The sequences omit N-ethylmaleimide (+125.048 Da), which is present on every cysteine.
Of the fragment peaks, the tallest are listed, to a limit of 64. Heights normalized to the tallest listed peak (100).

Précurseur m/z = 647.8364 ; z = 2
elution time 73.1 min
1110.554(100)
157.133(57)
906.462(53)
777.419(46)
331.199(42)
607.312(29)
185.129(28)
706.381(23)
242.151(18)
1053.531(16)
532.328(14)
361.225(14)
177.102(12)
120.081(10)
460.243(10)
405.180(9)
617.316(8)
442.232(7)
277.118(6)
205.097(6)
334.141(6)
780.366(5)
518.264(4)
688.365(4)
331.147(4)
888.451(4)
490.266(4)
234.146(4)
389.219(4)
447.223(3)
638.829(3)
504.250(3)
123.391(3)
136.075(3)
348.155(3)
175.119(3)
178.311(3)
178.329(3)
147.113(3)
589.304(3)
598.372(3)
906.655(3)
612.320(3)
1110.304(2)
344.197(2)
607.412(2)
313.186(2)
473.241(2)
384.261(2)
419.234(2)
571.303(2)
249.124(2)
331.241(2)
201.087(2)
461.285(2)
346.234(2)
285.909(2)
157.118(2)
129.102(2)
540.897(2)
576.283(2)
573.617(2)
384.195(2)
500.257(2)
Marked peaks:
  147.113 y1
  234.146 y2
  331.199 y3
  460.243 y4
  607.312 y5
  706.381 y6
  777.419 y7
  906.462 y8
  1053.531 y9
  1110.554 y10
  612.320 y11^2
  185.129 b2
  242.151 b3
  389.219 b4
  518.264 b5
  589.304 b6
  688.365 b7
  129.102 y1-H2O
  313.186 y3-H2O
  442.232 y4-H2O
  888.451 y8-H2O
  500.257 b5-H2O
  157.133 a2
  361.225 a4
  490.266 a5
  638.829 prec-H2O^2
  177.102 int. GF-CO
  201.087 int. EA
  205.097 int. GF
  249.124 int. FE-CO
  277.118 int. FE
  334.141 int. GFE
  348.155 int. FEA
  405.180 int. GFEA
  447.223 int. LGFE
  473.241 int. VFEP
  120.081 imm F
ID: ALGFEAVFEPSK
Confidence: 99%
PTMs: none
Formula: C61H91N13O18
Mass error: -1.7 ppm
Bond coverage: 11 of 11
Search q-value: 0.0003
Protein's organism: Rhodotorula toruloides
Neutral mass: 1293.658 Da
Order not fixed by the main ion series: none

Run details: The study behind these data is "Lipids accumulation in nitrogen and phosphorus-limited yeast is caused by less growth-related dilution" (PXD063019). Species listed for the study: Yarrowia lipolytica and Rhodotorula toruloides. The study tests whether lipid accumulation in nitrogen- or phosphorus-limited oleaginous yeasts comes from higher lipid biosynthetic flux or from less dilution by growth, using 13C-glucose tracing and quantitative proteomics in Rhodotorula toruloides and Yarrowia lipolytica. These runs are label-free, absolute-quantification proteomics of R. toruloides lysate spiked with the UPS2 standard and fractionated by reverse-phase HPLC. Sample conditions: strain: IFO0880; material: cells; method: label-free data-dependent acquisition, Orbitrap Fusion Lumos. The peptides result from digestion with trypsin. The data were collected using HCD fragmentation.